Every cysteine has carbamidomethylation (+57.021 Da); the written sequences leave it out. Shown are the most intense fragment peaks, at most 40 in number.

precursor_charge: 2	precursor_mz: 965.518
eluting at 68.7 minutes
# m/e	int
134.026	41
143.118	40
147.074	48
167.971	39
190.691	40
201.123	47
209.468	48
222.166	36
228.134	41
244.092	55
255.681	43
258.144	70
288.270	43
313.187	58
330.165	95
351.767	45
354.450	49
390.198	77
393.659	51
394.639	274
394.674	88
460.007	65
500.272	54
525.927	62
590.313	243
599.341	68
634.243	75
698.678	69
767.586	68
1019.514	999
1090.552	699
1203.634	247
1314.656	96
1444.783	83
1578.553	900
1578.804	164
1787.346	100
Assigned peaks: y3+ 390.198, y5+ 590.313, y9+ 1019.514, y10+ 1090.552, y11+ 1203.634, y13+ 1444.783, b6+ 599.341, y2-H2O+ 258.144, y12-NH3+ 1314.656, int. LS 201.123, int. IN 228.134, int. NE 244.092, int. QLA 313.187, int. LSE 330.165
Best match: VGLSELQLAPNAFSINEK
Match confidence: 0.90
Share of listed intensity explained: 54%; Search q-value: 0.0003; Neutral mass: 1929.021 Da

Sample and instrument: The sample was obtained from Schistosoma mansoni. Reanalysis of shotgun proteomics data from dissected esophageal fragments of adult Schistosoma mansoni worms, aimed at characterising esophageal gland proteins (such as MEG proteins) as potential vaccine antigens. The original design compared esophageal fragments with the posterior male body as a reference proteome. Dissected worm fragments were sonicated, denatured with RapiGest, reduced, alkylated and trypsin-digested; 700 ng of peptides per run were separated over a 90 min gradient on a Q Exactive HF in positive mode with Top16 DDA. The enzyme used for digestion was trypsin. The experiment used Q Exactive HF as its mass spectrometer.